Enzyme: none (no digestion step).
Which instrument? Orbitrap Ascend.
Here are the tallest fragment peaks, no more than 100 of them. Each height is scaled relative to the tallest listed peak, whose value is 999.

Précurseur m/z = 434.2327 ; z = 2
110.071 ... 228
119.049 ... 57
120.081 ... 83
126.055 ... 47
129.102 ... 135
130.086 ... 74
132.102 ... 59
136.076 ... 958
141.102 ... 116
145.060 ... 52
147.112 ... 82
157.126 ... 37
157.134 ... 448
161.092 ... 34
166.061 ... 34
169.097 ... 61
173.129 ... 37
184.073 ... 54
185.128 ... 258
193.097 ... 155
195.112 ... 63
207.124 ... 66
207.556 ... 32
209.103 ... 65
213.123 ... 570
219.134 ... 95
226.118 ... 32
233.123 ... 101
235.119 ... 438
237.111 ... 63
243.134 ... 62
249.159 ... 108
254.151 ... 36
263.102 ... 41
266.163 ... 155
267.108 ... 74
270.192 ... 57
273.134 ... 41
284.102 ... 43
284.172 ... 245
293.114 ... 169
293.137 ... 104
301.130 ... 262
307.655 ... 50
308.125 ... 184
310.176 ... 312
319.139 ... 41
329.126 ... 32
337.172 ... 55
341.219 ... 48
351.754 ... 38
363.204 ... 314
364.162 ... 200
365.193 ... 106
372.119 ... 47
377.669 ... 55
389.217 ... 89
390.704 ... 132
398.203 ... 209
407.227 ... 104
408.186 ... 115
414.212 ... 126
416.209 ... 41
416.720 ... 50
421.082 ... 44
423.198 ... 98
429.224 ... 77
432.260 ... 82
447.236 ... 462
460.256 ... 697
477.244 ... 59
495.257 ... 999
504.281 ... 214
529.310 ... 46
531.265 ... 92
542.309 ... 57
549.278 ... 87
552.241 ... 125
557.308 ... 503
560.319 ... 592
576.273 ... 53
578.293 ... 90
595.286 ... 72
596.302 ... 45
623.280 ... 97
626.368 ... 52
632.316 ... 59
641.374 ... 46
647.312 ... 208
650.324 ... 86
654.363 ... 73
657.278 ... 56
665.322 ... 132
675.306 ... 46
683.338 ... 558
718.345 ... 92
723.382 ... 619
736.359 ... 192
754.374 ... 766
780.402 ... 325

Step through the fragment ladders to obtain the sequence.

Precursor m/z 434.2327 at 2+ works out to 866.451 Da neutral mass.

y ions, from the C-terminus, starting at water plus a proton (19.018):
y1 132.102: +113.084 = L/I
y3 398.203: +266.101 = a gap that fits E + H (order open)
y4 495.257: +97.054 = P
y5 596.302: +101.045 = T
y6 683.338: +87.036 = S
y7 754.374: +71.036 = A
Gap between the last y ion and the whole peptide (MH+): 113.08 = L/I

Reading from the N-terminal end, the b series starts at a proton (1.007):
b2 185.128: +184.121 = a gap that fits A + L/I (order open)
b? 736.359: +551.231 = a stretch of undetermined residues
Remainder from the last b ion to MH+ minus water: 113.09 = L/I

That gives LASTP[266.101]L; these steps do not settle the rest. L is written for L/I.

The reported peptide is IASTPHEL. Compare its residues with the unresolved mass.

HE accounts for the 266.101 gap (calc. 266.102).
The peptide's calculated mass is 866.450 Da.

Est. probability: 99%
Ions assigned: 495.26 is y4+, 754.37 is y7+, 683.34 is y6+, 157.13 is a2+, 185.13 is b2+, 110.07 is imm H, 398.20 is y3+, 364.16 is internal PHE, 736.36 is b7+, 665.32 is y6-H2O+, 423.20 is internal STPH, 718.35 is b7-H2O+, 578.29 is y5-H2O+, 243.13 is y2-H2O+, 477.24 is y4-H2O+, 132.10 is y1+, 596.30 is y5+, 254.15 is b3-H2O+